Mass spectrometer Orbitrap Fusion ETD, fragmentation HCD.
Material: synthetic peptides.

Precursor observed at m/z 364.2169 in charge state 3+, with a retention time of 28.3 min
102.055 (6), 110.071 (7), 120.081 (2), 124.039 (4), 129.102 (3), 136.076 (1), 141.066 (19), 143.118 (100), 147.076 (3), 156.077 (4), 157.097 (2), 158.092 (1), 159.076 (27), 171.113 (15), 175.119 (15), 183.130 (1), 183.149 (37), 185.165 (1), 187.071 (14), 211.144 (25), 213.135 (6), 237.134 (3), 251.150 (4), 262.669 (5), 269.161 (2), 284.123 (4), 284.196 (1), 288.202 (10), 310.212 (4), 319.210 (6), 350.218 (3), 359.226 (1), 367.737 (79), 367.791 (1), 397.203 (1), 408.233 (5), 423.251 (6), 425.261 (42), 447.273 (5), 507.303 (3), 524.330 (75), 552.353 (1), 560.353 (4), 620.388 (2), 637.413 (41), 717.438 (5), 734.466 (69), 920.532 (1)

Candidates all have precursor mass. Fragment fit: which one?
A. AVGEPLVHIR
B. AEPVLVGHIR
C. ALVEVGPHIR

A, which is AVGEPLVHIR. Compare the matched b and y ions: 12 for A, 5 for B and 5 for C.

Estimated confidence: secure, 99%
Fragment ions:
* 175.12 = y1 +R
* 288.20 = y2 +I
* 425.26 = y3 +H
* 213.14 = y3²⁺
* 524.33 = y4 +V
* 262.67 = y4²⁺
* 637.41 = y5 +L
* 319.21 = y5²⁺
* 734.47 = y6 +P
* 367.74 = y6²⁺
* 920.53 = y8 +GE
* 171.11 = b2 +AV
* 158.09 = y1-NH3
* 408.23 = y3-NH3
* 507.30 = y4-NH3
* 620.39 = y5-NH3
* 717.44 = y6-NH3
* 359.23 = y6-NH3²⁺
* 423.25 = y7-H2O²⁺
* 143.12 = a2
* 129.10 = int(VG-CO)
* 157.10 = int(VG)
* 159.08 = int(GE-CO)
* 183.15 = int(PL-CO)
* 187.07 = int(GE)
* 211.14 = int(PL)
* 237.13 = int(VH)
* 251.15 = int(HI)
* 284.12 = int(GEP)
* 310.21 = int(PLV)
* 350.22 = int(LVH)
* 397.20 = int(GEPL)
* 447.27 = int(PLVH)
* 560.35 = int(PLVHI)
* 102.06 = imm. E
* 110.07 = imm. H